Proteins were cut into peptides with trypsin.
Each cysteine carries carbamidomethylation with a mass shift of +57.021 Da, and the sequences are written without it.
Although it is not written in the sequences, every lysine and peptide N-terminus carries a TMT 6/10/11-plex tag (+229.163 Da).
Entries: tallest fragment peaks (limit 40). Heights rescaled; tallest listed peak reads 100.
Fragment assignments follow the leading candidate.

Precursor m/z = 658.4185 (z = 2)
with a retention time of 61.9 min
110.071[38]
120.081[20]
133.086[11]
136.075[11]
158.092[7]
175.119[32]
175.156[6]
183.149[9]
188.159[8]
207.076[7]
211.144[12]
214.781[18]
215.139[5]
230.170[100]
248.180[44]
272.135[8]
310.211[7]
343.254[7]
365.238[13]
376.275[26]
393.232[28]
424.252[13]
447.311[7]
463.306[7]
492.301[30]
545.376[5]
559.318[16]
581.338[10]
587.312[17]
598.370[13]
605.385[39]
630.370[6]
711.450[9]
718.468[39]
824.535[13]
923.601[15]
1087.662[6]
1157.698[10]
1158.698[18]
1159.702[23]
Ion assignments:
175.12 y1
598.37 y5
711.45 y6
824.54 y7
923.60 y8
393.23 b1
492.30 b2
605.39 b3
718.47 b4
158.09 y1-17
272.14 y2-17
581.34 y5-17
365.24 a1
310.21 int PLV
424.25 int PLVN
136.08 imm(Y)
230.17 cleaved tag
Likeliest peptide: YVILPLVNR
Estimated confidence: 99%
Mods: only the fixed ones
Share of listed intensity explained: 54%
Bond coverage: 5 of 8
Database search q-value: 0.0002
Neutral mass: 1314.822 Da
Order not shown by the fragments: P5-N8